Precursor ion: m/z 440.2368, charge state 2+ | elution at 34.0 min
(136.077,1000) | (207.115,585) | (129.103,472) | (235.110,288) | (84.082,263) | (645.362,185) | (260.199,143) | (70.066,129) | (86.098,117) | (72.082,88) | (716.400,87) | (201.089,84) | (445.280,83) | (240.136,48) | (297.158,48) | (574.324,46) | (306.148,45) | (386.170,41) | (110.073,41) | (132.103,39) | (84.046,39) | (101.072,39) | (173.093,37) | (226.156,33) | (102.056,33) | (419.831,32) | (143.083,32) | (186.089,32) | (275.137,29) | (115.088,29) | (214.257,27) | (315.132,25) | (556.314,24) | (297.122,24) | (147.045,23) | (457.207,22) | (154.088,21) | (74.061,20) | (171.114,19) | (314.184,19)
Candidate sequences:
- YAAEGQKL - high, 99%
Theoretical neutral mass: 878.4498 Da
Bond coverage: 6 of 7
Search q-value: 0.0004
From protein: Cullin-4B (CUL4B, Q13620)
Protein's organism: Homo sapiens
Measured neutral mass: 878.459 Da
Residues the ladder does not order: G5-Q6
Fragment ions:
y1	132.103
y2	260.199
y4	445.280
y5	574.324
y6	645.362
y7	716.400
b2	235.110
b3	306.148
y5-H2O	556.314
a2	207.115
AA-CO internal	115.088
AA internal	143.083
AE-CO internal	173.093
GQ internal	186.089
AE internal	201.089
EGQ-H2O internal	297.122
GQK internal	314.184
EGQ internal	315.132
AEGQ internal	386.170
immonium E-H2O	84.046
immonium K-NH3	84.082
immonium L/I	86.098
immonium Q	101.072
immonium E	102.056
immonium Y	136.077

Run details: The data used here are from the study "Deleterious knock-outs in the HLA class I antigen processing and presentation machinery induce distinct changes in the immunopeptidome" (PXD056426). This sample is of Homo sapiens origin. Peptides analyzed as is, no protease digest. Recorded with HCD fragmentation (instrument: Q Exactive HF).